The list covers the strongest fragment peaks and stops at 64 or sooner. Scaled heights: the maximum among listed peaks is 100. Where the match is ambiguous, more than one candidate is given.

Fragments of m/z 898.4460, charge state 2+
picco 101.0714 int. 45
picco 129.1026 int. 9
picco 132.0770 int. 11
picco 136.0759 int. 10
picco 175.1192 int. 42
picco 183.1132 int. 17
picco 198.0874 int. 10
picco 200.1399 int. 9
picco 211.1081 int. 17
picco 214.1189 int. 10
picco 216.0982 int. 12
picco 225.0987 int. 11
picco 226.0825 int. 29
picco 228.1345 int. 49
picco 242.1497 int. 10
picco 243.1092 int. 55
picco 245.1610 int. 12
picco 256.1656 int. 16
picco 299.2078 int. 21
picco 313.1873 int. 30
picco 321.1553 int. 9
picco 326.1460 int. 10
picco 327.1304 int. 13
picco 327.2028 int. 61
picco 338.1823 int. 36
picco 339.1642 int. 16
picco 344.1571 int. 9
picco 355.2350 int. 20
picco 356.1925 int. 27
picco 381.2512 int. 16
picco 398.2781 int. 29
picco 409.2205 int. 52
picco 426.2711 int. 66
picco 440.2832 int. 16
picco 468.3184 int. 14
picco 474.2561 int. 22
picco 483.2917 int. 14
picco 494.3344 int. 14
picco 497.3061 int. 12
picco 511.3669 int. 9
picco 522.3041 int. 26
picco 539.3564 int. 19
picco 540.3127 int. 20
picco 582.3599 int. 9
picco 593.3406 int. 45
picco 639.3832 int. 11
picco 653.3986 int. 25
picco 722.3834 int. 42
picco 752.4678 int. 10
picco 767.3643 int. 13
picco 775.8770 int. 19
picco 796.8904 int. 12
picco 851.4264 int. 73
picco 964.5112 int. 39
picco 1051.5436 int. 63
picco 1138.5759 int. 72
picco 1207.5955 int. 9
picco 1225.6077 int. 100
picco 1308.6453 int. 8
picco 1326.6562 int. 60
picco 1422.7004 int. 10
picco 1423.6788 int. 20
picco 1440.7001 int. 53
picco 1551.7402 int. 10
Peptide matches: {"LNQNTSSSIEEALAYR": "confident, 99%"}
Chemical formula: C75H122N22O29
Calculated monoisotopic mass: 1794.8748 Da
Matched intensity: 65%
Bond coverage: 14 of 15
Annotated peaks:
1225.6077,y11
851.4264,y7
1138.5759,y10
1051.5436,y9
1326.6562,y12
243.1092,internal-NQ
1440.7001,y13
409.2205,y3
228.1345,b2
593.3406,y5
101.0714,immonium Q
175.1192,y1
722.3834,y6
964.5112,y8
338.1823,y2
356.1925,b3
522.3041,y4
1423.6788,y13-NH3
775.8770,y14-H2O²⁺
211.1081,b2-NH3
256.1656,internal-ALA
339.1642,b3-NH3
216.0982,internal-NT
326.1460,internal-QNT-H2O
136.0759,immonium Y
1551.7402,y14-NH3
198.0874,internal-NT-H2O
1422.7004,y13-H2O
321.1553,y2-NH3
344.1571,internal-QNT
200.1399,a2
1207.5955,y11-H2O
1308.6453,y12-H2O

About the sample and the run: The sample originates from Drosophila melanogaster. Proteins were proteolysed with trypsin. Fragmentation by HCD; spectra measured on Q Exactive.